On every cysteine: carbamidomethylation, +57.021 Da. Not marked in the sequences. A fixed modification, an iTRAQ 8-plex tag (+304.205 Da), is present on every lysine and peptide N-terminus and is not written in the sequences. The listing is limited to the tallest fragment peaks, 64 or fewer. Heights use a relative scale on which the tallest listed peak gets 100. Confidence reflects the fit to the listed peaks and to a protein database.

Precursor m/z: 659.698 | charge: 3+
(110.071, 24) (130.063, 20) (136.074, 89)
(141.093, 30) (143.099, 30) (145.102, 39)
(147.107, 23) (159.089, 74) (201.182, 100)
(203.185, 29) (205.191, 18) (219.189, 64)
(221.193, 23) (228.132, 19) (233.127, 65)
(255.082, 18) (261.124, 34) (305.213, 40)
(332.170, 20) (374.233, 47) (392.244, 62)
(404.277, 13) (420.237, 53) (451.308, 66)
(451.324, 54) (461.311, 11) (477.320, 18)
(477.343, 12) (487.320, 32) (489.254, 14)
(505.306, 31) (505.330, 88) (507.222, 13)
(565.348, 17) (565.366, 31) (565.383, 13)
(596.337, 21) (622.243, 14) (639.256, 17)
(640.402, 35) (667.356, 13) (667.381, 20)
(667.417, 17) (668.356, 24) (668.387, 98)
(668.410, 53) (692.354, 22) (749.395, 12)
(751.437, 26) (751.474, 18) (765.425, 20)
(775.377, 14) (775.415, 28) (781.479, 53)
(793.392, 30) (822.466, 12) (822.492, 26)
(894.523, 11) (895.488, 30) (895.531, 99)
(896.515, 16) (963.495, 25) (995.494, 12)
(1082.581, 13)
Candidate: SLYLNPYAWNK [confident, 99%]
PTMs: only the fixed ones
Formula: C80[13C]14H141N21[15N]2O23
Monoisotopic mass: 1976.0981 Da
Matched intensity: 39%
Observed mass: 1976.072 Da
Assignments: b5 at 895.531, b3 at 668.387, imm Y at 136.074, b2 at 505.330, imm W at 159.089, b1 at 392.244, y1 at 451.324, b4 at 781.479, whole tag at 305.213, a3 at 640.402, b2-H2O at 487.320, y2 at 565.366, y3 at 751.437, y6 at 1082.581, a2 at 477.343, y4 at 822.466

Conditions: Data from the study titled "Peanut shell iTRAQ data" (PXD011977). The sample derives from Arachis hypogaea. Conditions of this sample: run type: fraction series; material: shell; extract: high-pH reversed-phase peptide fraction; itraq channels: mixed treatment conditions. The peptides come from proteins digested with trypsin. Spectrometer: TripleTOF 5600.